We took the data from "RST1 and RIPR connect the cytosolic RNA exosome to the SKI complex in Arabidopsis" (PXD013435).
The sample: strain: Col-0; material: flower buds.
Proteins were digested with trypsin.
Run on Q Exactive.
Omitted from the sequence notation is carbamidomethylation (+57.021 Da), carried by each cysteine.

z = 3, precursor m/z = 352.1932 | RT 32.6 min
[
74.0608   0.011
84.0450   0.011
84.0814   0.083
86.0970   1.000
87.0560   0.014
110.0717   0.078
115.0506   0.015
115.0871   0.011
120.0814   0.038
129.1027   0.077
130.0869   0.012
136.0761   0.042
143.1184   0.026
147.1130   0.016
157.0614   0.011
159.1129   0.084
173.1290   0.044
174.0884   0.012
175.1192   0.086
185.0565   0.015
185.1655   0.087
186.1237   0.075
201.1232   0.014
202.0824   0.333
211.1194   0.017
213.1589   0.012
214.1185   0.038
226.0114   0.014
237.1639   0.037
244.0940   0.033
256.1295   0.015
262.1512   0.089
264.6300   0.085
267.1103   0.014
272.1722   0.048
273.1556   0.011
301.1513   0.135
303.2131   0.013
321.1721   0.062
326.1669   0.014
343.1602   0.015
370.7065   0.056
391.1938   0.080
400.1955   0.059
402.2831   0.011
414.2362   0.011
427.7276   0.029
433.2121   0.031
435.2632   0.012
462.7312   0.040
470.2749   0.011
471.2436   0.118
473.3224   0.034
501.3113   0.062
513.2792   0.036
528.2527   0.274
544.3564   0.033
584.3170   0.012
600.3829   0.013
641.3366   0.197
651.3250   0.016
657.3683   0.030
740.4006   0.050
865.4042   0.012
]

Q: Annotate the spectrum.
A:
* 175.1192 = y1
* 262.1512 = y2
* 391.1938 = y3
* 528.2527 = y4
* 264.6300 = y4 2+
* 641.3366 = y5
* 321.1721 = y5 2+
* 740.4006 = y6
* 370.7065 = y6 2+
* 427.7276 = y7 2+
* 471.2436 = y8 2+
* 201.1232 = b2
* 414.2362 = b4
* 462.7312 = y8-NH3 2+
* 173.1290 = a2
* 174.0884 = internal SN-CO
* 185.1655 = internal VI-CO
* 186.1237 = internal NV-CO
* 202.0824 = internal SN
* 213.1589 = internal VI
* 214.1185 = internal NV
* 267.1103 = internal HE
* 301.1513 = internal SNV
* 84.0450 = immonium E-H2O
* 86.0970 = immonium L/I
* 87.0560 = immonium N
* 110.0717 = immonium H

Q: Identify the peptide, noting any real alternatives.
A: ISNVIHESR (confident)

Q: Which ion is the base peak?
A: m/z 86.0970: immonium L/I, the immonium ion of leucine or isoleucine.

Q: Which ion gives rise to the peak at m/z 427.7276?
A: The annotation at m/z 427.7276 is y7 2+, which stands for the last 7 residues (NVIHESR), charge 2+.

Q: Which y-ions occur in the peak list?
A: y1, y2, y3, y4, y5, y6, y7 and y8.

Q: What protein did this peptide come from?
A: DExH-box ATP-dependent RNA helicase DExH15 chloroplastic (ISE2, B9DFG3), residues 984 to 992; it is shared, with other genes numbering 3.